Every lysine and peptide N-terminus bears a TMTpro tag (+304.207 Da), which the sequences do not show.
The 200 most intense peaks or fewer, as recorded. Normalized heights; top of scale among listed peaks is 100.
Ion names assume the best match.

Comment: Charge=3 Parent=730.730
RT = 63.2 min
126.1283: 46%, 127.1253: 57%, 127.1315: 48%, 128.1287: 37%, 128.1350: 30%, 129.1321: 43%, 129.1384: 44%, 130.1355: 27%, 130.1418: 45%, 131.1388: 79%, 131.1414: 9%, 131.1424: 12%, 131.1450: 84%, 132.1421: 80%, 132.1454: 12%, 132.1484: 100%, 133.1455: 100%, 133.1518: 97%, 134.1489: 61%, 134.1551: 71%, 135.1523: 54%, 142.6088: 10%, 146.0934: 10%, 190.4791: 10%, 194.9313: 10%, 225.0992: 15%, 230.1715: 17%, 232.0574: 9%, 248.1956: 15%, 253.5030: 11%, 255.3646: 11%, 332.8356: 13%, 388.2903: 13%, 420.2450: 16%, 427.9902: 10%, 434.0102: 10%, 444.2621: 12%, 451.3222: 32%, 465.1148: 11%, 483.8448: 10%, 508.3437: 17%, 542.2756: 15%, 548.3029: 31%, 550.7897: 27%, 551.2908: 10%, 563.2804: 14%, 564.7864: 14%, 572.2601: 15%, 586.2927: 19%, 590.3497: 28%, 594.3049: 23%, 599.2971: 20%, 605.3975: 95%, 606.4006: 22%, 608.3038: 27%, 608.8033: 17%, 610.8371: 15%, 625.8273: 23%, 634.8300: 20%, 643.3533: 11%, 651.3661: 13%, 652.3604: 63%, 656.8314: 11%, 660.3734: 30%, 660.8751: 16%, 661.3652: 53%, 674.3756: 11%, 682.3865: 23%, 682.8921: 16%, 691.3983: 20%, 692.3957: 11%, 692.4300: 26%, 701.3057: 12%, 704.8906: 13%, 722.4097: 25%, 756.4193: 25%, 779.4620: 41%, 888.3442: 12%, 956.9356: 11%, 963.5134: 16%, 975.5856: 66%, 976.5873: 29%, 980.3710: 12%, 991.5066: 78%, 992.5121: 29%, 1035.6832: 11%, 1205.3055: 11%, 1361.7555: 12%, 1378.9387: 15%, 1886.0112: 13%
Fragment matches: tag reporter 126.1283 | tag reporter 127.1253 | tag reporter 127.1315 | tag reporter 128.1287 | tag reporter 128.1350 | tag reporter 129.1321 | tag reporter 129.1384 | tag reporter 130.1355 | tag reporter 130.1418 | tag reporter 131.1388 | tag reporter 131.1414 | tag reporter 131.1424 | tag reporter 131.1450 | tag reporter 132.1421 | tag reporter 132.1454 | tag reporter 132.1484 | tag reporter 133.1455 | tag reporter 133.1518 | tag reporter 134.1489 | tag reporter 134.1551 | tag reporter 135.1523 | b1 420.2450 | y1 451.3222 | y2 508.3437 | b8^2 564.7864 | b3 590.3497 | b9-H2O^2 599.2971 | y3 605.3975 | y3 13C 606.4006 | b9^2 608.3038 | b9^2 13C 608.8033 | b10^2 656.8314 | b4 691.3983 | b4 13C 692.3957 | y4 692.4300 | y5 779.4620 | a7 963.5134 | y7 975.5856 | y7 13C 976.5873 | b7 991.5066 | b7 13C 992.5121
Leading candidate: DAVTEGNHSPVSSPGK, confident, 99%
Calculated mass: 2189.1574 Da; Intensity explained: 68%; Cleavages seen: 12 of 15; Order not fixed by the main ion series: A2-V3, E5-N7

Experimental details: Species: Mus musculus. The study examines how protein solubility changes in the mouse hippocampus during aging, profiling soluble and insoluble protein fractions. Samples from different ages and fractions were labelled with 18-plex TMT, pooled, and fractionated by basic pH reverse phase chromatography, so each run holds all conditions. Sample details: run type: fraction series; material: hippocampus; fraction: 34. Proteolytic enzyme: trypsin. Fragmentation: HCD; instrument: Orbitrap Exploris 480.